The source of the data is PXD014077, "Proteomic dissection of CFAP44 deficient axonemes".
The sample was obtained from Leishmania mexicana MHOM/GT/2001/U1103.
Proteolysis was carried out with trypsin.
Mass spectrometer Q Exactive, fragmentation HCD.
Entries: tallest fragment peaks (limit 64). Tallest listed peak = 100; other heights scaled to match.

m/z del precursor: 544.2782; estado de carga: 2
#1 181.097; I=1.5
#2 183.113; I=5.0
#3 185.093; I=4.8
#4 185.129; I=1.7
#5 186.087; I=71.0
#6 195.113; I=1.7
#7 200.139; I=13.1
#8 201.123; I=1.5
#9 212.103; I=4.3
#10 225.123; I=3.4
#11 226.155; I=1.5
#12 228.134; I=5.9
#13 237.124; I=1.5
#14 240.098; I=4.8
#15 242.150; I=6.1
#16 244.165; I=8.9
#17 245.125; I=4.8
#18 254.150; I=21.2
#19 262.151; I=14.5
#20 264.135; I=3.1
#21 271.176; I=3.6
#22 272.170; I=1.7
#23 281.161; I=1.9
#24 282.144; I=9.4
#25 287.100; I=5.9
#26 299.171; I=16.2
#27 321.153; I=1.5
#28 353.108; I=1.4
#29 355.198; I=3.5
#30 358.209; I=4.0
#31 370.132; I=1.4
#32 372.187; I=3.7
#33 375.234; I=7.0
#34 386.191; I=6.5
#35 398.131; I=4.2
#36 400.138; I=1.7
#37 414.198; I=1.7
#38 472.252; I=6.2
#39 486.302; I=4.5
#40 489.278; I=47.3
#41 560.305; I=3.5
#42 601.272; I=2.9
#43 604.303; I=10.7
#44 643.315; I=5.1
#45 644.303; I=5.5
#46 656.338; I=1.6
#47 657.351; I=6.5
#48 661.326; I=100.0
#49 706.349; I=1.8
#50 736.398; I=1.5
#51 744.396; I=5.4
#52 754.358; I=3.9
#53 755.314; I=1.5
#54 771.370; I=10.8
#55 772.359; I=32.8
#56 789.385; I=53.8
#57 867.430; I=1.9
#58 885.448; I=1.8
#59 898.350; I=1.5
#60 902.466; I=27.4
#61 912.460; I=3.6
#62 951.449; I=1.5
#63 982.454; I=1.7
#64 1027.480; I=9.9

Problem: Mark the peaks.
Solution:
262.151: y2 +SR
375.234: y3 +L
489.278: y4 +N
604.303: y5 +D
661.326: y6 +G
789.385: y7 +Q
902.466: y8 +L
186.087: b2 +AN
299.171: b3 +L
245.125: y2-NH3
358.209: y3-NH3
472.252: y4-NH3
643.315: y6-H2O
644.303: y6-NH3
771.370: y7-H2O
772.359: y7-NH3
386.191: y7-H2O++
885.448: y8-NH3
281.161: b3-H2O
282.144: b3-NH3
271.176: a3
183.113: int. LS-H2O
200.139: int. NL-CO
201.123: int. LS
228.134: int. NL
242.150: int. LQ
287.100: int. GDN
414.198: int. LQGD

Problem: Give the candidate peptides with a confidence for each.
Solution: ANLQGDNLSR (99%)

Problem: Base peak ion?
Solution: The peak at m/z 661.326 belongs to y6, i.e. the last 6 residues (GDNLSR), charge 1+.